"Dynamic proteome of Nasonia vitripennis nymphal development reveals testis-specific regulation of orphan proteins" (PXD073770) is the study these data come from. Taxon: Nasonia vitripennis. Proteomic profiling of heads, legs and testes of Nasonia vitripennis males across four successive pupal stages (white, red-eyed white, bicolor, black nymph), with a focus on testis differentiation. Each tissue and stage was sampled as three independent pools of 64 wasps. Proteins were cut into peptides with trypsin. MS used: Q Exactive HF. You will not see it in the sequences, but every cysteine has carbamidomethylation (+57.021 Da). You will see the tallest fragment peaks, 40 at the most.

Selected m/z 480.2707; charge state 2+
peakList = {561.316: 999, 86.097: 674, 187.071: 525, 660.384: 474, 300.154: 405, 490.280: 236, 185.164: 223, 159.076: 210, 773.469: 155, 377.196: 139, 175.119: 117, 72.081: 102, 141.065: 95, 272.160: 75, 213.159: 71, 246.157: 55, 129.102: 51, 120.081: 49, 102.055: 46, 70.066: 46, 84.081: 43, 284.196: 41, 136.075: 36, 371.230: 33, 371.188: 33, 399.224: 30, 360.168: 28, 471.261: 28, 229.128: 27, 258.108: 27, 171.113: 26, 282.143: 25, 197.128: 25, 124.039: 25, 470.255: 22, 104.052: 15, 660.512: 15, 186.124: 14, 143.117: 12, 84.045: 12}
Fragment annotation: Imm-V 72.081, Imm-E-H2O 84.045, Imm-L/I 86.097, Imm-E 102.055, Imm-M 104.052, int VA-CO 143.117, a2 159.076, int VA 171.113, y1 175.119, int LV-CO 185.164, b2 187.071, int LV 213.159, y2-NH3 229.128, y2 246.157, a3 272.160, b3-H2O 282.143, int LVA 284.196, b3 300.154, y3-NH3 360.168, a4 371.230, y3 377.196, b4 399.224, b5 470.255, precursor-H2O++ 471.261, y4 490.280, y5 561.316, y6 660.384, y7 773.469
Putative peptide: GELVALMAR 99%
PTMs: none
Molecular formula: C41H74N12O12S
Calculated monoisotopic mass: 958.5270 Da
Precursor mass error: -0.1 ppm
Share of listed intensity explained: 91%
Cleavages seen: 7 of 8
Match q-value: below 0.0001
Source protein: Inosine-5'-monophosphate dehydrogenase (A0A7M7T9R4)
Observed mass: 958.527 Da
Residues whose order the peaks leave open: G1-E2